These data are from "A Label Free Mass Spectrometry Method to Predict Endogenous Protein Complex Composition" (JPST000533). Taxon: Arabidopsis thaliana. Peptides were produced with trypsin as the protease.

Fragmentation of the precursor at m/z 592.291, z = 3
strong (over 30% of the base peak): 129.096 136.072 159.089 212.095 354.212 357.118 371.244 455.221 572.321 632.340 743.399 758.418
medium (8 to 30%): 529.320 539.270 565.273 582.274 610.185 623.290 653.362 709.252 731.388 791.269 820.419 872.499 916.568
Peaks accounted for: 371.244 y3; 572.321 y5; 758.418 y7; 791.269 b6; 354.212 y3-NH3; 653.362 y6-H2O
Leading candidate: YYSM(ox)DDLLSVSNPVR
Est. probability: 0.90
Modifications: oxidation on M4 | Elemental formula: C77H119N19O27S | Matched intensity: 31% | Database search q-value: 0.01 | Measured neutral mass: 1773.851 Da | Order taken from the database: Y1-D6, S9-V10, S11-N12, P13-R15